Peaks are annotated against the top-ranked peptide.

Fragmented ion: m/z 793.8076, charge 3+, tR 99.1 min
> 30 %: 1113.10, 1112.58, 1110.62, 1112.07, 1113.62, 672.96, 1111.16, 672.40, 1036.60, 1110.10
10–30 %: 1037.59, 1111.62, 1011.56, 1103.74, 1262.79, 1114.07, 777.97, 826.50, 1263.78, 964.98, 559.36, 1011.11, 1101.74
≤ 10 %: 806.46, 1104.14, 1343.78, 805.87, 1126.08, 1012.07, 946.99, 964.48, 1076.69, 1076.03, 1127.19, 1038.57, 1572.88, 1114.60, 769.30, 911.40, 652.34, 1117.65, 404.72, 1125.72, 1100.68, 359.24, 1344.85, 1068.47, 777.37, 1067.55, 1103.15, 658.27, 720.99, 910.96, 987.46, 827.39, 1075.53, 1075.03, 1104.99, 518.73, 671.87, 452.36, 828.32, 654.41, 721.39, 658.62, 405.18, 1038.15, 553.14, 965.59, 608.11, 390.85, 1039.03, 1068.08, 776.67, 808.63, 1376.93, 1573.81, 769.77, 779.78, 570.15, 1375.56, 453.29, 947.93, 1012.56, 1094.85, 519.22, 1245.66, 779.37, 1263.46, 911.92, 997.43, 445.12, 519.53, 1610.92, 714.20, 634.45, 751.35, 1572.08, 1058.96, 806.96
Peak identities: 359.24 [y3]; 559.36 [y5]; 672.40 [y6]; 826.50 [y8]; 1036.60 [y10]; 1262.79 [y12]; 964.98 [y18++]; 452.36 [b1]; 652.34 [b3]; 1117.65 [b7]; 1343.78 [b9]; 720.99 [b10++]; 1610.92 [b12]; 806.46 [b12++]; 1011.56 [b16++]; 1103.15 [b18++]; 654.41 [y6-H2O]; 634.45 [b3-H2O]; 1100.68 [b7-NH3]; 827.39 [y8 13C]; 1037.59 [y10 13C]; 1344.85 [b9 13C]
Peptide call: (tmtpro)-FTVRPVLPEPLGPLAELAR (98%)
Monoisotopic mass: 2378.4010 Da; Explained intensity: 23%; Bond coverage: 11 of 18; Protein's organism: Streptomyces formicae

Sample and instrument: The sample comes from Streptomyces formicae. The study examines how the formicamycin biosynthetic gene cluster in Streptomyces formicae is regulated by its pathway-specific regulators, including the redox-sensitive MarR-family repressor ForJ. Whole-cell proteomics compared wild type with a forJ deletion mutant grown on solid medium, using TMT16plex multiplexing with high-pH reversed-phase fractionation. Conditions of this sample: material: whole-cell biomass; medium: SFM agar; time: 5 days growth. The peptides come from proteins digested with trypsin. Precursors were fragmented using CID; instrument: Orbitrap Eclipse. MS2 resolution: low (0.5 m/z tolerance).